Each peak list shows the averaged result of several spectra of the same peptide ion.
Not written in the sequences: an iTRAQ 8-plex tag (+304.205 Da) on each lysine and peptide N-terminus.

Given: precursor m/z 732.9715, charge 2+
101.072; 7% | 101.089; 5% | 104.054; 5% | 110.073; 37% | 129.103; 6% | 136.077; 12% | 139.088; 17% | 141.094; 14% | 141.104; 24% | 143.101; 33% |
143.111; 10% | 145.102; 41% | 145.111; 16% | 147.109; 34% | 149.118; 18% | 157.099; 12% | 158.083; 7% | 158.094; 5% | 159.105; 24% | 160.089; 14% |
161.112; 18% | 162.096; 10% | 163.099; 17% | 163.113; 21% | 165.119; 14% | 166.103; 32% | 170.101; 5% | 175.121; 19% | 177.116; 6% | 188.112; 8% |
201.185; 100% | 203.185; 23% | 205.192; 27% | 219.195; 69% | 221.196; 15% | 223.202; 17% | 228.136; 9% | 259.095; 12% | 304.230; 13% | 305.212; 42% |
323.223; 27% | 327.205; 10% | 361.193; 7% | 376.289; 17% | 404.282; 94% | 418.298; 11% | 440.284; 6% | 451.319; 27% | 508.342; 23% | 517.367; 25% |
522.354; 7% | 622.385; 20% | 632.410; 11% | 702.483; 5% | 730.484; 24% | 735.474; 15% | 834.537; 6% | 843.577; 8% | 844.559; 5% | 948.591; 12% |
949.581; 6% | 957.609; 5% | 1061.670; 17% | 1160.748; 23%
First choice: VINVINGK, very strong
Elemental formula: C52[13C]14H117N17[15N]2O17; Share of listed intensity explained: 29%; Bond coverage: 7 of 7; Source protein: Outer membrane protein Slp (slp, P37194); Position in protein: 59-66
Assigned peaks:
305.212  cleaved tag
327.205  int(INV)
376.289  a1
404.282  b1
440.284  int(INVI)
451.319  y1
508.342  y2
517.367  b2
622.385  y3
702.483  a4
730.484  b4
735.474  y4
834.537  y5
843.577  b5
948.591  y6
949.581  y6 M+1
957.609  b6
1061.670  y7

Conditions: The biological source of the sample is Escherichia coli. Tandem mass spectra were obtained by HCD.